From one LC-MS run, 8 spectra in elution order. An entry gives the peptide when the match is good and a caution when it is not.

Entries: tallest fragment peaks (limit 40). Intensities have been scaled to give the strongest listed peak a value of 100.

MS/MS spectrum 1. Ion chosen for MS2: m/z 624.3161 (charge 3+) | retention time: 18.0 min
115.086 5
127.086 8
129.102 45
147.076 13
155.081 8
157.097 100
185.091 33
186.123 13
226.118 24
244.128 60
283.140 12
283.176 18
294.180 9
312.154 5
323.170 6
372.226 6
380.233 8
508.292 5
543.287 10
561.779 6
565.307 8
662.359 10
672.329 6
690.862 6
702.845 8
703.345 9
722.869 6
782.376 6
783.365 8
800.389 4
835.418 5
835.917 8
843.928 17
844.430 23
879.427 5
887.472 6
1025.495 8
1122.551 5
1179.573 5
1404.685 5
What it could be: none found

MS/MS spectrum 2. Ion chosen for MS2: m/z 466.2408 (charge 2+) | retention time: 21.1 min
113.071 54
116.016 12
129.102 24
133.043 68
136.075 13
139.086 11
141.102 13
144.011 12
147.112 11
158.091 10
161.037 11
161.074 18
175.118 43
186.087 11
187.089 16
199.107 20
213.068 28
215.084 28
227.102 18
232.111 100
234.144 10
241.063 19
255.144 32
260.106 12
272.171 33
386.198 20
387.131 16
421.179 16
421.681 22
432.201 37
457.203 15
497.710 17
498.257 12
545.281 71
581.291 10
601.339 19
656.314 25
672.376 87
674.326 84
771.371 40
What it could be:
  C(cam)VANVNVR (weak)
Peaks accounted for:
a1: 133.043
y1-NH3: 158.091
y1: 175.118
a2: 232.111
b2: 260.106
y5: 601.339
y6: 672.376

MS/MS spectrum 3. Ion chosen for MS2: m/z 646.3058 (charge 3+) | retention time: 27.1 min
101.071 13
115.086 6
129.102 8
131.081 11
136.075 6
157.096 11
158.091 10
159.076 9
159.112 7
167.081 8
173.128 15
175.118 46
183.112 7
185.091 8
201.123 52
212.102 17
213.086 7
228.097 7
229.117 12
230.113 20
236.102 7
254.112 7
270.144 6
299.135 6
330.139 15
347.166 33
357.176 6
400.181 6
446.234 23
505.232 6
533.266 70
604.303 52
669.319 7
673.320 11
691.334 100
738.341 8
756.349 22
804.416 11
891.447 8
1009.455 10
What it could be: unassigned

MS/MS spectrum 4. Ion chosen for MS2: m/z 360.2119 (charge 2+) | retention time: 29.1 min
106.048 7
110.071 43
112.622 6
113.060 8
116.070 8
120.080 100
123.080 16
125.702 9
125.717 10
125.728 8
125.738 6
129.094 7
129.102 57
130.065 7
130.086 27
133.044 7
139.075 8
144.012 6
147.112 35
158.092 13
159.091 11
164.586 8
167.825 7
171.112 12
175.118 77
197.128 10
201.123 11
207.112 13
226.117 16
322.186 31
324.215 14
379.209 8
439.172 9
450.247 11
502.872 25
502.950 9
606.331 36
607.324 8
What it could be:
  IGVAGFR (very strong)
Formula: C33H54N10O8
Precursor mass error: -4.7 ppm
Peaks accounted for:
immonium F: 120.080
y1-NH3: 158.092
b2: 171.112
y1: 175.118
y2: 322.186
y3: 379.209
y4: 450.247
y6: 606.331

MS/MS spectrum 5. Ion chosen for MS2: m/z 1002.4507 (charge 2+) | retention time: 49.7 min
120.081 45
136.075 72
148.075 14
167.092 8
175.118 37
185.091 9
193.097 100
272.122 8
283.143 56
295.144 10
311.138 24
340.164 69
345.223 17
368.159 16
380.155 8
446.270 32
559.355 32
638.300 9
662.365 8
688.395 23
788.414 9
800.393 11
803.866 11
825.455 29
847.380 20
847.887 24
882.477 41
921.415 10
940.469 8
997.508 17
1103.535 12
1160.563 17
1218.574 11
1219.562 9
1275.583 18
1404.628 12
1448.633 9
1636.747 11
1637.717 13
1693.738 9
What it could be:
  YFSTTEDYDH(cam)EITGLR (moderate)
  YFSTTEDYD(cam)HEITGLR (very weak)
Positional isomers that this scan does not fully resolve.
Peaks accounted for (first sequence):
immonium F: 120.081
immonium Y: 136.075
y1: 175.118
a2: 283.143
b2: 311.138
y3: 345.223
b3-H2O: 380.155
y4: 446.270
y5: 559.355
y10++: 638.300
y6: 688.395
y13++: 803.866
y14++: 847.380
y14++ 13C: 847.887
y7: 882.477
y8: 997.508
y9: 1160.563
y10: 1275.583
y11: 1404.628

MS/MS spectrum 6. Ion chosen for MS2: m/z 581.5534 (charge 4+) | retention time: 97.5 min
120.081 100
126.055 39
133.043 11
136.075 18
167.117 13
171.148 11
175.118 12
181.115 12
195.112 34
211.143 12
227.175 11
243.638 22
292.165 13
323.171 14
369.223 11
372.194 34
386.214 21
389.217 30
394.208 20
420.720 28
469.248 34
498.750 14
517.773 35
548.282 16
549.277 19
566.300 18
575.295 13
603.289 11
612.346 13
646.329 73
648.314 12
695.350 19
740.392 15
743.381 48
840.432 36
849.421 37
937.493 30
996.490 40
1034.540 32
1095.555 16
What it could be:
  APPQPFGPGFVPPPPPPPYGPGR (strong)
Formula: C114H159N27O26
Precursor mass error: -4.5 ppm
Peaks accounted for:
immonium F: 120.081
immonium Y: 136.075
int. PP-CO: 167.117
y1: 175.118
int. PP: 195.112
int. PPP: 292.165
int. PPQ: 323.171
y7++: 372.194
y4: 386.214
int. PPPP: 389.217
b4: 394.208
y8++: 420.720
y9++: 469.248
y10++: 517.773
y5: 549.277
y11++: 566.300
int. PFGPGF: 603.289
y6: 646.329
b7: 695.350
y7: 743.381
y8: 840.432
b9: 849.421
y9: 937.493
b10: 996.490
y10: 1034.540
b11: 1095.555

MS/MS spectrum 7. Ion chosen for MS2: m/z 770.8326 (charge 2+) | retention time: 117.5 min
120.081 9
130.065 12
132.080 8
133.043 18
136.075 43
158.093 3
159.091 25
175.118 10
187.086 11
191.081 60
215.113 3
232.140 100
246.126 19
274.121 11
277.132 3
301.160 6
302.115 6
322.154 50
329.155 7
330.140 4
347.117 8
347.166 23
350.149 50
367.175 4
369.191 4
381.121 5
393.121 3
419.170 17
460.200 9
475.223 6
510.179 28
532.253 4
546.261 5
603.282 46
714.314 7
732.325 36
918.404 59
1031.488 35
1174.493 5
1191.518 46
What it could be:
  YWC(cam)LWEGAQN(deam)GR (very strong)
Formula: C69H93N19O20S
Precursor mass error: -3.8 ppm
Peaks accounted for:
immonium C(cam): 133.043
immonium Y: 136.075
y1-NH3: 158.093
immonium W: 159.091
y1: 175.118
y2-NH3: 215.113
y2: 232.140
int. C(cam)L-CO: 246.126
int. C(cam)L: 274.121
a2: 322.154
y3-H2O: 329.155
y3-NH3: 330.140
int. WC(cam): 347.117
y3: 347.166
b2: 350.149
int. WC(cam)L: 460.200
y4: 475.223
b3: 510.179
y5: 546.261
y6: 603.282
y7-H2O: 714.314
y7: 732.325
y8: 918.404
y9: 1031.488
y10-NH3: 1174.493
y10: 1191.518

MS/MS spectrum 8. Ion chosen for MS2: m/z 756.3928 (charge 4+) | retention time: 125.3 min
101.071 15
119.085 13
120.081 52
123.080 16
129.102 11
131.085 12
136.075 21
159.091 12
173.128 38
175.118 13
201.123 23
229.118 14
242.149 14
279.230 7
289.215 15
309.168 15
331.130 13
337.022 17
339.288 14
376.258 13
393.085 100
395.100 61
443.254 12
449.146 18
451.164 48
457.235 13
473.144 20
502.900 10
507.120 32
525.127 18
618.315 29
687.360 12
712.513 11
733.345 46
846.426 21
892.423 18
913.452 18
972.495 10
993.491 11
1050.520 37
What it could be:
  LQGTTSVLGDVQLTVASSNVGFIDTDQVR as its M+2 isotope (strong)
Formula: C129H214N36O47
Peaks accounted for:
immonium Q: 101.071
immonium F: 120.081
y1: 175.118
b2: 242.149
y5: 618.315
b7: 687.360
y6: 733.345
y7: 846.426
b10: 972.495
y8: 993.491
y9: 1050.520

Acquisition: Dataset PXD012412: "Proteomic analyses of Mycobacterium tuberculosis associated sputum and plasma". The study covers Mycobacterium tuberculosis and Homo sapiens. Proteomic survey of sputum and blood plasma from people with active tuberculosis, latent tuberculosis and healthy individuals, aiming to find biomarkers that distinguish infection outcomes. Experimental condition: extract: FASP tryptic digest. Proteolysis was carried out with trypsin. Instrument: Q Exactive; fragmentation: HCD.